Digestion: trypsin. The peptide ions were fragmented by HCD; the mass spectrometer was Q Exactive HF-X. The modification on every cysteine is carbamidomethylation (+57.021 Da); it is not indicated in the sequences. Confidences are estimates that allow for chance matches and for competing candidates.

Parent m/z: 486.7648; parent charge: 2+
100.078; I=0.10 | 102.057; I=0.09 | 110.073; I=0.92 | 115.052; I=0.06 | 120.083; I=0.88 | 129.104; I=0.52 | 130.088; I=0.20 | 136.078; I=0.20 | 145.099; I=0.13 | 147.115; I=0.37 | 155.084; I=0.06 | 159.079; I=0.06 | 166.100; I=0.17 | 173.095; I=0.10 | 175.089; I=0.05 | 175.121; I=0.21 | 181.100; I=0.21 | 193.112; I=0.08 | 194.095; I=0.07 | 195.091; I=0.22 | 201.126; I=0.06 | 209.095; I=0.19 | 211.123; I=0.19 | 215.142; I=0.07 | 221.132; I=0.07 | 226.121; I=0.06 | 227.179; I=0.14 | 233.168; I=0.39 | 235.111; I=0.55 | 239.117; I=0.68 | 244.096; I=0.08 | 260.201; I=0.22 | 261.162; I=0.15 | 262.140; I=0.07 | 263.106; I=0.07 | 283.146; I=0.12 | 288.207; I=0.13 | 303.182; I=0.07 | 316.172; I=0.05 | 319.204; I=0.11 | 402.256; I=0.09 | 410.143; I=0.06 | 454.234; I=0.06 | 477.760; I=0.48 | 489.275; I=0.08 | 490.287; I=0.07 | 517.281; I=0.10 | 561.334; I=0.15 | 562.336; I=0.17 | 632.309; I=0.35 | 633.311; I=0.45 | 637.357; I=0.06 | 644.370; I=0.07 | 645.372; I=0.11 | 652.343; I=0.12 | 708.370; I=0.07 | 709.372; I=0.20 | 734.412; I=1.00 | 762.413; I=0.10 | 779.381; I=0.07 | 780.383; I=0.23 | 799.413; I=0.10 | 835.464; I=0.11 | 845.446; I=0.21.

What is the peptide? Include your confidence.
HTPFAMIR
Conf.: confident, 99%
Next best: nothing close

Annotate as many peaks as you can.
175.121 y1 | 288.207 y2 | 490.287 y4 | 637.357 y5 | 734.412 y6 | 835.464 y7 | 239.117 b2 | 211.123 a2 | 477.760 precursor-H2O²⁺ | 316.172 int. PFA | 110.073 imm(H) | 120.083 imm(F)
Probably co-isolated: DFM[Oxidation]LETAK [z=2] - 147.115 y1 | 263.106 b2 | 319.204 y3 | 410.143 b3 | 561.334 y5 | 708.370 y6